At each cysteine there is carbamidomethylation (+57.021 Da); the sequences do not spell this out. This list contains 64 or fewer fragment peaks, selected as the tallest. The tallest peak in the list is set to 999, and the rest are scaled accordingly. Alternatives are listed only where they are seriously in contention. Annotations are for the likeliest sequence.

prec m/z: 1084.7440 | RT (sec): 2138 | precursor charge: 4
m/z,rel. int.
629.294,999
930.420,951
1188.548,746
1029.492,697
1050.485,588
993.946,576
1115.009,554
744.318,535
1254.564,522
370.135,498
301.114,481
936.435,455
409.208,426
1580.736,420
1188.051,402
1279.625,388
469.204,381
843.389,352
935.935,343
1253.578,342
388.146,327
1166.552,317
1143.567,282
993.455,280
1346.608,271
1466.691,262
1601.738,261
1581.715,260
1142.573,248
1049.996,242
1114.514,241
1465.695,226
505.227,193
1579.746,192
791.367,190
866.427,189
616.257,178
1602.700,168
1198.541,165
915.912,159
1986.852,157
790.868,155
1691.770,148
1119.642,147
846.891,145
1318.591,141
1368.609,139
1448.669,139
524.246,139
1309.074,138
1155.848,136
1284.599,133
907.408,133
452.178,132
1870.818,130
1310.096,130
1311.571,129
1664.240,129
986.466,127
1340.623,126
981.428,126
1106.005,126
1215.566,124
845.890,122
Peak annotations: 409.208 (y3 +FDK), 629.294 (y5 +GY), 744.318 (y6 +D), 843.389 (y7 +V), 930.420 (y8 +S), 1029.492 (y9 +V), 1142.573 (y10 +I), 1279.625 (y11 +H), 1465.695 (y13 +GE), 1579.746 (y14 +N), 935.935 (y16^2 +YQ), 993.455 (y17^2 +D), 1049.996 (y18^2 +I), 1114.514 (y19^2 +E), 1188.051 (y20^2 +F), 301.114 (b3 +DGQ), 388.146 (b4 +S), 616.257 (b6 +VE), 1166.552 (b12), 1253.578 (b13 +S), 1601.738 (b17), 915.912 (b19^2 +TQ), 981.428 (b20^2 +M), 1448.669 (y13-NH3), 845.890 (y15-NH3^2), 1106.005 (y19-NH3^2), 1309.074 (y22-NH3^2), 370.135 (b4-H2O), 469.204 (b5-H2O), 907.408 (b19-NH3^2), 505.227 (internal FEID), 936.435 (y16^2 isotope), 1115.009 (y19^2 isotope), 1143.567 (y10 isotope), 1188.548 (y20^2 isotope), 1466.691 (y13 isotope)
Proposed peptide: DGQSVEGSIHGVSGSGFTQMFEIDYQNGEHIVSVDGYFDK
Est. probability: 0.99
Other contenders: -
Mods: none
Theoretical neutral mass: 4334.9339 Da
Precursor mass error: +3.0 ppm
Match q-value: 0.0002
Observed mass: 4334.947 Da
Residues the ladder does not order: D1-Q3, V5-E6, G7-V12, G14-F17, T18-Q19, Y25-Q26, G28-E29, G36-Y37, F38-K40

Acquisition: Recorded for this sample: organism: Arabidopsis thaliana; strain: Columbia; material: native 2D gel piece of submerged culture medium; genotype: wild type; medium: B5 liquid medium with 1% sucrose; extract: in-gel Lys-C/trypsin digest. Peptides were produced with trypsin as the protease. The mass spectrometer used was Q Exactive, with HCD as the fragmentation method.